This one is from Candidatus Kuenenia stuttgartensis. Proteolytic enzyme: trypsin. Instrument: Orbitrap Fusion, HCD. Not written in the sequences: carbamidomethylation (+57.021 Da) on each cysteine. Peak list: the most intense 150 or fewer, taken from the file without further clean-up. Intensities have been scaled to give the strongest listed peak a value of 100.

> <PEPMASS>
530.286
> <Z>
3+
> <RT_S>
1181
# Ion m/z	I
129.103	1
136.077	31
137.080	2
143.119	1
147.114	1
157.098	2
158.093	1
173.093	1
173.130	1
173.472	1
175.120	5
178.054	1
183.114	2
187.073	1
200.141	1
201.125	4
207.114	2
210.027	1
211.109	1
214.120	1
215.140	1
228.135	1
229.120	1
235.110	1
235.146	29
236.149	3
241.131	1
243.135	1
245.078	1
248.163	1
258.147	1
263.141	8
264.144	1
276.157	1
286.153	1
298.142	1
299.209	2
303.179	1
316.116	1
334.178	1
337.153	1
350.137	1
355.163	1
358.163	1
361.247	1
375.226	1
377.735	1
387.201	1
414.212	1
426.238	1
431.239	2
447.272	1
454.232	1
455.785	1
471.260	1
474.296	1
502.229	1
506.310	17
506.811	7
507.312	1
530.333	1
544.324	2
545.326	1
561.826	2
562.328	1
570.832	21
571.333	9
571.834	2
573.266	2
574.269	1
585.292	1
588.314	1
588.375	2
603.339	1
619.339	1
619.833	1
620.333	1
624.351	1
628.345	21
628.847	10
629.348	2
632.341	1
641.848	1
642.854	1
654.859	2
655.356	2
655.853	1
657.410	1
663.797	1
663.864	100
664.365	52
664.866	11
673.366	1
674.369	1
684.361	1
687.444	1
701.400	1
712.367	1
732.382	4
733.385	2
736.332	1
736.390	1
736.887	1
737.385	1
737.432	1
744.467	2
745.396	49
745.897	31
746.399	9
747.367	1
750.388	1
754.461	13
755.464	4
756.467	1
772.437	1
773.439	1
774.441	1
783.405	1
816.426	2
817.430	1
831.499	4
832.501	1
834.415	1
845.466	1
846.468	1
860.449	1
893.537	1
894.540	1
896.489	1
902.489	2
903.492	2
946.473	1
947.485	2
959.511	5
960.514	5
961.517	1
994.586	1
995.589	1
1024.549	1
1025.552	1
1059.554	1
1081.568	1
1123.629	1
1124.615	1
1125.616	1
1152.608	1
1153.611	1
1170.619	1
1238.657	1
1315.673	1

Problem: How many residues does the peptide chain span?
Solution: 14 residues in total.

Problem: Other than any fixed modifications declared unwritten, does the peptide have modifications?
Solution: Negative.

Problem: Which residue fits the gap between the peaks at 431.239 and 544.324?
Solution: The two peaks differ by 113.085; this matches leucine or isoleucine (L/I), residue mass 113.084.

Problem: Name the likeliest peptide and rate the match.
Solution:
1. VYADETRPLLQGAR: 0.99

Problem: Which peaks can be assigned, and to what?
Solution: 663.864 [y_12(2+)]; 664.365 [y_12(2+)+i]; 745.396 [y_13(2+)]; 136.077 [Y immonium]; 745.897 [y_13(2+)+i]; 235.146 [a_2]; 570.832 [y_10(2+)]; 628.345 [y_11(2+)]; 506.310 [y_9(2+)]; 754.461 [y_7]; 664.866 [y_12(2+)+2i]; 628.847 [y_11(2+)+i]; 571.333 [y_10(2+)+i]; 746.399 [y_13(2+)+2i]; 263.141 [b_2]; 506.811 [y_9(2+)+i]; 175.120 [y_1]; 755.464 [y_7+i]; 236.149 [a_2+i]; 561.826 [y_10-H2O(2+)]; 629.348 [y_11(2+)+2i]; 544.324 [y_5]; 207.114 [int. YA-CO]; 655.356 [y_12-NH3(2+)]; 431.239 [y_4]; 654.859 [y_12-H2O(2+)]; 137.080 [Y immonium+i]; 571.834 [y_10(2+)+2i]; 893.537 [y_8-NH3]; 994.586 [y_9-NH3]; 286.153 [y_3-NH3]; 303.179 [y_3]; 736.887 [y_13-NH3(2+)]; 158.093 [y_1-NH3]; 187.073 [int. AD]; 235.110 [int. YA]; 562.328 [y_10-H2O(2+)+i]; 736.390 [y_13-H2O(2+)]; 619.833 [y_11-NH3(2+)]; 455.785 [y_8(2+)]; 377.735 [y_7(2+)]; 507.312 [y_9(2+)+2i]; 264.144 [b_2+i]; 350.137 [int. YAD]; 655.853 [y_12-NH3(2+)+i]; 502.229 [int. DETR]; 245.078 [int. DE]; 316.116 [int. ADE]; 1238.657 [y_11-NH3]; 334.178 [b_3]; 737.385 [y_13-NH3(2+)+i]; 545.326 [y_5+i]; 995.589 [y_9-NH3+i]; 1123.629 [y_10-NH3]; 756.467 [y_7+2i]; 737.432 [y_7-NH3]; 657.410 [y_6]; 894.540 [y_8-NH3+i]; 620.333 [y_11-NH3(2+)+i]; 414.212 [y_4-NH3]; 387.201 [int. ETR]; 447.272 [y_8-NH3(2+)]; 619.339 [y_11-H2O(2+)]

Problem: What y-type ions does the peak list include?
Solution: y1, y3, y4, y5, y6, y7, y8, y9, y10, y11, y12 and y13.

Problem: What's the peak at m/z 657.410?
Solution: m/z 657.410 is assigned as y_6, that is, the last 6 residues (LLQGAR), charge 1+.

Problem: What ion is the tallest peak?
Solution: m/z 663.864 is labelled y_12(2+), which refers to the last 12 residues (ADETRPLLQGAR), charge 2+.

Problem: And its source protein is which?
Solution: Methylthioribose-1-phosphate isomerase (mtnA, A0A2C9CD35, Kuenenia stuttgartiensis), residues 189 to 202.